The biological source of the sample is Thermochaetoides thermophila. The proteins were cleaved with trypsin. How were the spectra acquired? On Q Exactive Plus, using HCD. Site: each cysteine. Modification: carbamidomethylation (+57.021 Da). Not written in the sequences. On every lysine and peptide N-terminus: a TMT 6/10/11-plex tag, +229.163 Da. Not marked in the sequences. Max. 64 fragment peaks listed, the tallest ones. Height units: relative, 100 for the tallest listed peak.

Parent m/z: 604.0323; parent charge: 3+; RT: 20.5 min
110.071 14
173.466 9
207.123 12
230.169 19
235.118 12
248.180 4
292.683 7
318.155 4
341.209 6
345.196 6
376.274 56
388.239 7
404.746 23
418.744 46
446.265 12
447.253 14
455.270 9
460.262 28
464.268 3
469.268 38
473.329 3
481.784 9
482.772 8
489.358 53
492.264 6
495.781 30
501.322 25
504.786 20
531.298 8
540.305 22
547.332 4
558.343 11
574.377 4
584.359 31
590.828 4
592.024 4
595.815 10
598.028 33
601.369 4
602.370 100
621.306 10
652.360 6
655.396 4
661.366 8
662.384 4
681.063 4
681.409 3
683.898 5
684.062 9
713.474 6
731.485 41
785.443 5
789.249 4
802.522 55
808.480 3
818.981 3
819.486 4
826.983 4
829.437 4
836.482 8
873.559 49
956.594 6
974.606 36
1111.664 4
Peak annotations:
y1 376.274
y2 489.358
y4 731.485
y5 802.522
y6 873.559
y7 974.606
y8 1111.664
b2 388.239
b3 501.322
b4 602.370
b6 836.482
b6^2 418.744
b7^2 469.268
b8^2 504.786
b9^2 540.305
b11^2 661.366
y4-H2O 713.474
y7-H2O 956.594
y8-H2O^2 547.332
b4-H2O 584.359
b5-H2O 681.409
b7-H2O^2 460.262
b8-H2O^2 495.781
b9-H2O^2 531.298
b10-H2O^2 595.815
b11-H2O^2 652.360
a3 473.329
a4 574.377
p-H2O^3 598.028
int. PH-CO 207.123
int. PH 235.118
immonium H 110.071
whole tag 230.169
Best match: SALTPHTAAELIK
ID confidence: 0.99
PTMs: only the fixed ones | Molecular formula: C76[13C]8H142N18[15N]2O23 | Monoisotopic mass: 1809.0766 Da | Matched intensity: 79% | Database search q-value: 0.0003 | Precursor neutral mass: 1809.075 Da